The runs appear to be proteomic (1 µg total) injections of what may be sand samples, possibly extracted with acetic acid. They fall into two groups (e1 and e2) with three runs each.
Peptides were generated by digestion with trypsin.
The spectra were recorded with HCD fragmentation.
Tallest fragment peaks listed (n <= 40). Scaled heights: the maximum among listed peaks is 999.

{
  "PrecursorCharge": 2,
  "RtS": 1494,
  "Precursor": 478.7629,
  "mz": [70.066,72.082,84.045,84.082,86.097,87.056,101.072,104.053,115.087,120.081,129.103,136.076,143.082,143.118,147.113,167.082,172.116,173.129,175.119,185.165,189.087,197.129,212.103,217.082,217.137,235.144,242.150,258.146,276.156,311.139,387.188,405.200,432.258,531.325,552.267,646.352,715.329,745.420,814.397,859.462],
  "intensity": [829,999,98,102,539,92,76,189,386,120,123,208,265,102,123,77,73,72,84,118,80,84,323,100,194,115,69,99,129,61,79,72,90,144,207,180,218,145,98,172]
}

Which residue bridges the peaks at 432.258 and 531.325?
Measured gap 99.067 versus residue mass 99.068: a match to valine (V).

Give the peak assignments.
175.119 (y1), 432.258 (y4), 531.325 (y5), 646.352 (y6), 745.420 (y7), 859.462 (y8), 212.103 (b2), 258.146 (internal SGI), 70.066 (immonium P), 72.082 (immonium V), 86.097 (immonium L/I), 87.056 (immonium N)

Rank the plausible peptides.
- PNVDVSGIR: 99%

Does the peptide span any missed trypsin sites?
Count: 0.

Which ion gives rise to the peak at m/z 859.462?
m/z 859.462 is identified as y8, representing the last 8 residues (NVDVSGIR), charge 1+.

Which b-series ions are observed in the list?
b2.

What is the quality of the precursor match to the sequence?
The mass error is +2.7 ppm, as the calculated m/z is 478.7616.